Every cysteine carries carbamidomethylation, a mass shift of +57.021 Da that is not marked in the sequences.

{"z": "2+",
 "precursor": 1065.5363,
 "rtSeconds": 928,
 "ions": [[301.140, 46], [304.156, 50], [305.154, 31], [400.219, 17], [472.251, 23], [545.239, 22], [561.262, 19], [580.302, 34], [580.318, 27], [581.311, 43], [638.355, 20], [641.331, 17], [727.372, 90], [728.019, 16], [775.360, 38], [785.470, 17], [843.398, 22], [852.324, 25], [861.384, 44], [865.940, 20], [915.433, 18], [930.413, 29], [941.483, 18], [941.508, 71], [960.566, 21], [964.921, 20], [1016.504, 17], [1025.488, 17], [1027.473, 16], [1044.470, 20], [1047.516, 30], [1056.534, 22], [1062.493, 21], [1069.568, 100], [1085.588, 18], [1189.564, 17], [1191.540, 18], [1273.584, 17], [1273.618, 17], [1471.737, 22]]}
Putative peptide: TAQVASTDSSIQTLFYIER
Assignment confidence: good, 90%
Formula: C93H148N24O33
Backbone bonds with an ion: 8 of 18
Protein: Intraflagellar transport protein 140 homolog (Ift140, E9PY46)
Species: Mus musculus
Observed mass: 2129.058 Da
Ion assignments: 304.16 [y2] | 400.22 [b4] | 580.30 [y4] | 641.33 [b7-H2O] | 727.37 [y5] | 843.40 [b9-H2O] | 861.38 [b9] | 865.94 [y15^2] | 930.41 [b10-H2O] | 941.51 [y7] | 1044.47 [b11-NH3] | 1056.53 [precursor-H2O^2] | 1069.57 [y8] | 1189.56 [b12] | 1273.58 [b13-NH3] | 1471.74 [y12]

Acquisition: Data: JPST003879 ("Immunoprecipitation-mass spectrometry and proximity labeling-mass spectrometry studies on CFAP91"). The sample was sourced from Mus musculus. Recorded for this sample: method: nanoLC-MS/MS, timsTOF Pro. enzyme=trypsin.